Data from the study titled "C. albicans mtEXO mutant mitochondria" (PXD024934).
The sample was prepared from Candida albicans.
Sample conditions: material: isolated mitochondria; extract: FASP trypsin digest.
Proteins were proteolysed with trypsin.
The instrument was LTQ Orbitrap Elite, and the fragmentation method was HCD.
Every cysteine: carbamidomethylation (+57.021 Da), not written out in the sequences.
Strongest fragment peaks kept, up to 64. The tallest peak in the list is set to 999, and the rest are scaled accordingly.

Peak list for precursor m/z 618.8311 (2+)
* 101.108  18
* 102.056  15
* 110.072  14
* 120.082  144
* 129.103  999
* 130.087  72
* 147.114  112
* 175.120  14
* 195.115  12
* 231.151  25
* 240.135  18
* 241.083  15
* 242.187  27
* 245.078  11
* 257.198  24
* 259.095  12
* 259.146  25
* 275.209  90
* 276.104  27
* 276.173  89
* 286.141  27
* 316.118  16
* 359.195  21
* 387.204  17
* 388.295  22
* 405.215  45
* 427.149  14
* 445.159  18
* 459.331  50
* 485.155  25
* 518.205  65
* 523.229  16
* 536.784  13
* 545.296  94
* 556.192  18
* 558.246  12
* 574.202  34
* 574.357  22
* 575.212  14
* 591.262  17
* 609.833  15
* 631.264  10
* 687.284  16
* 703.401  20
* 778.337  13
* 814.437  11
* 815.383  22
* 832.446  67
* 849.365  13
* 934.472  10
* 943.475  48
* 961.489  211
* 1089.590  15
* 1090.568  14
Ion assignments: 147.114 is y1 +K | 275.209 is y2 +K | 388.295 is y3 +L | 459.331 is y4 +A | 574.357 is y5 +D | 703.401 is y6 +E | 832.446 is y7 +E | 961.489 is y8 +E | 1089.590 is y9 +K | 545.296 is y9(2+) | 276.173 is b2 +FK | 405.215 is b3 +E | 778.337 is b6 +EED | 849.365 is b7 +A | 129.103 is y1-18 | 130.087 is y1-17 | 257.198 is y2-18 | 814.437 is y7-18 | 943.475 is y8-18 | 536.784 is y9-17(2+) | 259.146 is b2-17 | 387.204 is b3-18 | 241.083 is internal EE-18 | 242.187 is internal LK | 245.078 is internal ED | 259.095 is internal EE | 316.118 is internal EDA | 445.159 is internal EEDA | 101.108 is imm(K) | 102.056 is imm(E) | 120.082 is imm(F)
Match: FKEEEDALKK (99%)
Calculated mass: 1235.6398 Da
Explained intensity: 84%
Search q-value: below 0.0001
Source protein: Septin (CDC12, A0A1D8PCY5)
Location: 335-344
Species: Candida albicans
Order not shown by the fragments: none